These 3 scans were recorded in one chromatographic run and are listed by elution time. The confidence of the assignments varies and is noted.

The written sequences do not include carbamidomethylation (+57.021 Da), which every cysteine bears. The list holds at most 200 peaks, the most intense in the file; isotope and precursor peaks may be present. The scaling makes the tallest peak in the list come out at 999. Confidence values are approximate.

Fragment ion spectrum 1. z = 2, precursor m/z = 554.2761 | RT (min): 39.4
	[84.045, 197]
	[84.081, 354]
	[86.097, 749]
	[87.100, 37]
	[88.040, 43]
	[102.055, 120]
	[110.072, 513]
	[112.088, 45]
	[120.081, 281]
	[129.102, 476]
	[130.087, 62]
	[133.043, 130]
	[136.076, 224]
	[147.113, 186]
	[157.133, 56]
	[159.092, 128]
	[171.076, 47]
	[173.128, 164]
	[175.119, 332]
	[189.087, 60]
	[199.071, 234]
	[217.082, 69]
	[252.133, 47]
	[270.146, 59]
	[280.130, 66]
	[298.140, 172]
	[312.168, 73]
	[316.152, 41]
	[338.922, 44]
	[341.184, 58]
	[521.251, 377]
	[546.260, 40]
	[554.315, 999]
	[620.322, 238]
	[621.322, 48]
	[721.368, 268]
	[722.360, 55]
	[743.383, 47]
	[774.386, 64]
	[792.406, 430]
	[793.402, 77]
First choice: ESVATVMNTR (prob. 95%)
Modifications: none; Protein's organism: Dreissena polymorpha
Labelled peaks: {"84.05": "imm(E-H2O)", "102.06": "a1", "112.09": "imm(R-NH3)", "175.12": "y1", "189.09": "a2", "199.07": "b2-H2O", "217.08": "b2", "298.14": "b3-H2O", "316.15": "b3", "521.25": "y4", "620.32": "y5", "621.32": "y5 13C", "721.37": "y6", "774.39": "y7-H2O", "792.41": "y7"}

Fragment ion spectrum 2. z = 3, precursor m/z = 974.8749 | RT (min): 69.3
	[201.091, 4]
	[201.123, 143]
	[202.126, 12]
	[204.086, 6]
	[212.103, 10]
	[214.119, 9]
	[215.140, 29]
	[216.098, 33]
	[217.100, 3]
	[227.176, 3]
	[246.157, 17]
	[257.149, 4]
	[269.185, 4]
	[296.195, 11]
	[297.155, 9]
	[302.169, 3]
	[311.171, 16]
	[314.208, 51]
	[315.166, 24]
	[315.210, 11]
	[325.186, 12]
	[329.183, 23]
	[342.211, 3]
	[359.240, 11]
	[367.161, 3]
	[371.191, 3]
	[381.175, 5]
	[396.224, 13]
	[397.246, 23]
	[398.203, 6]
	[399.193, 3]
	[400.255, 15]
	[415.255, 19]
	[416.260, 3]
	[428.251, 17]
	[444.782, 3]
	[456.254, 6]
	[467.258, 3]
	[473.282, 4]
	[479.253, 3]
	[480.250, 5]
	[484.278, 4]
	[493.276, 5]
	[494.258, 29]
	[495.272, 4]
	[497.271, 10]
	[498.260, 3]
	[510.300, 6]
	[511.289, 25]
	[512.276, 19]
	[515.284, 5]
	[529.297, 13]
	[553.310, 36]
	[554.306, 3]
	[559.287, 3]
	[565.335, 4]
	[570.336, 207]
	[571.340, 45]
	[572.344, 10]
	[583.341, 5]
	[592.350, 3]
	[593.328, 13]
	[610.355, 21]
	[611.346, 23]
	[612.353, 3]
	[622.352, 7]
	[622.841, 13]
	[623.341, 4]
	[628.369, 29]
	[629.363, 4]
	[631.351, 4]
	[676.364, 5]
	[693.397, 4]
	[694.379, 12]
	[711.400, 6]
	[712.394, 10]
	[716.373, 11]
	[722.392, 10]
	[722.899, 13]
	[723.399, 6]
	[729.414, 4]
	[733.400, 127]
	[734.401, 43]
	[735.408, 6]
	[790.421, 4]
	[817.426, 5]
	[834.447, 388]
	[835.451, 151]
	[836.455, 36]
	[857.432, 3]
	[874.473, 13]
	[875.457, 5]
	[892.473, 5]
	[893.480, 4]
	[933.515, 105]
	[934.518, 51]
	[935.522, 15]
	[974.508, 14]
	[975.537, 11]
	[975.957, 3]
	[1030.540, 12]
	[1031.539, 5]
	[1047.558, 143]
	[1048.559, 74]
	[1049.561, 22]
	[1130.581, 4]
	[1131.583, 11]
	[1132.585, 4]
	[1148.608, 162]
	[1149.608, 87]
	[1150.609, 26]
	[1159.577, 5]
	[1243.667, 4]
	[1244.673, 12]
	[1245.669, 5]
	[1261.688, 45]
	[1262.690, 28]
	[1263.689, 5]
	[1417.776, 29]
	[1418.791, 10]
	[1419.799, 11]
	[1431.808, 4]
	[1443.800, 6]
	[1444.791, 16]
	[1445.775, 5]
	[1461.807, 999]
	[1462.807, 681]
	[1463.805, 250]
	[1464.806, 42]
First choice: no confident match

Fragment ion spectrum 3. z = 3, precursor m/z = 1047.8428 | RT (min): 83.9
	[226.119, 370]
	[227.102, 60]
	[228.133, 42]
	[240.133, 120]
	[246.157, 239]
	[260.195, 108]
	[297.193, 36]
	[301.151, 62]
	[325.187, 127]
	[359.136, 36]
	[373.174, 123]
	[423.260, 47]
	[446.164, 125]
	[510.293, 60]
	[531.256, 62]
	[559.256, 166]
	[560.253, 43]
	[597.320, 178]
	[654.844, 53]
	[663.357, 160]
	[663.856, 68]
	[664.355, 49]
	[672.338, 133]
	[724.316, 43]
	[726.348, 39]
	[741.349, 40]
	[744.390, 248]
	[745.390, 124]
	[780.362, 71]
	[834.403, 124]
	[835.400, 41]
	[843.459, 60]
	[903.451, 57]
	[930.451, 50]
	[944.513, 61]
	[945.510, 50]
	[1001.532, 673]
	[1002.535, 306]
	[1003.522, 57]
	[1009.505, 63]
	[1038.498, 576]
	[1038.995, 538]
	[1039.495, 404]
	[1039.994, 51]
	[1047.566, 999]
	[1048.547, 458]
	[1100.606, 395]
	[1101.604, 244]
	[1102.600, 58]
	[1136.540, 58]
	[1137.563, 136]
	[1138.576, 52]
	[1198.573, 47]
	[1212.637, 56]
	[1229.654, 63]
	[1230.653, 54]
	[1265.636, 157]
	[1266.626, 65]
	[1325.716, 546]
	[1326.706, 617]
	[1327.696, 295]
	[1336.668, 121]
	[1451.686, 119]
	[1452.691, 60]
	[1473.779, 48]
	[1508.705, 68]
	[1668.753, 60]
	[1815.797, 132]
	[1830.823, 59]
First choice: none found
A peptide near this m/z would explain some peaks: ISGDWILSHQQADGCFPQVGTVFSSYLK [z=3] - y2 260.20, b4 373.17, y3 423.26, y4 510.29, y5 597.32, b6 672.34, y6 744.39, y7 843.46, y8 944.51, y9 1001.53, b9 1009.51, y10 1100.61, b10 1137.56, y12 1325.72, b12 1336.67, b13 1451.69, b14 1508.71, b15 1668.75

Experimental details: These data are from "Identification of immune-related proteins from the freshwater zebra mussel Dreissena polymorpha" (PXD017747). The sample derives from Dreissena polymorpha. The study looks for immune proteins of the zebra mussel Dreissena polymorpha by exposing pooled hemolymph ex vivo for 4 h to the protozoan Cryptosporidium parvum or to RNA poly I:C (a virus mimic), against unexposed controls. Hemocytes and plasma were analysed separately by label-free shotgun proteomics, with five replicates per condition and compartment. Protein cleavage by trypsin. The measurements were made on Q Exactive HF.